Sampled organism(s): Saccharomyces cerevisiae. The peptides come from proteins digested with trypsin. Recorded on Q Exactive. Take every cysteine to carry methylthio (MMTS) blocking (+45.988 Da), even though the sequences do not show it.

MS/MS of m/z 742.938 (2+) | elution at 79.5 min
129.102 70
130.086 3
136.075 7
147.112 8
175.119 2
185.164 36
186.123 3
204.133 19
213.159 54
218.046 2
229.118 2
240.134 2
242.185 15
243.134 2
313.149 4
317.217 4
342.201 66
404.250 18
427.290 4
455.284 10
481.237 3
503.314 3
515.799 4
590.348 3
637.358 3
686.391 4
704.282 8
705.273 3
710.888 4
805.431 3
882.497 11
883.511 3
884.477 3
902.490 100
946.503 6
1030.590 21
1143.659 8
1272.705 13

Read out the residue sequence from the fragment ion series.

Precursor neutral mass is 1483.861 Da (m/z 742.938, charge state 2+).

y ions read from the C-terminal end; the starting point is water plus a proton (19.018):
y1 147.112: +128.094 = K
y2 204.133: +57.021 = G
y3 317.217: +113.084 = L/I
y4 404.250: +87.033 = S
y5 503.314: +99.064 = V
y6 590.348: +87.034 = S
y8 805.431: +215.083 = tentatively N + T, or Q + S, order unknown
y9 902.490: +97.059 = P
y10 1030.590: +128.100 = K
y11 1143.659: +113.069 = L/I
y12 1272.705: +129.046 = E
The gap from the last y ion to the whole peptide (MH+) is 212.16, which corresponds to tentatively L/I + V, order unknown

b ions in order from the N-terminus, measured from a proton (1.007):
b2 213.159: +212.152 = tentatively L/I + V, order unknown
b3 342.201: +129.042 = E
b4 455.284: +113.083 = L/I

Sequence with mass gaps: [gap 212.152]ELKP[gap 215.083]SVSLGK. Leu and Ile weigh the same, so both are written L.

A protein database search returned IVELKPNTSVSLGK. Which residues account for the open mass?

The gap of 212.152 is IV, calculated 212.152.
The gap of 215.083 is NT, calculated 215.091.
Whole peptide: calculated 1483.861 Da, measured 1483.861.

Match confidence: 0.99
Annotated peaks:
147.112 → y1+
204.133 → y2+
317.217 → y3+
404.250 → y4+
503.314 → y5+
590.348 → y6+
805.431 → y8+
902.490 → y9+
1030.590 → y10+
515.799 → y10++
1143.659 → y11+
1272.705 → y12+
686.391 → y13++
213.159 → b2+
342.201 → b3+
455.284 → b4+
129.102 → y1-H2O+
130.086 → y1-NH3+
186.123 → y2-H2O+
884.477 → y9-H2O+
185.164 → a2+
427.290 → a4+
229.118 → int. VE
242.185 → int. LK
243.134 → int. EL
313.149 → int. PNT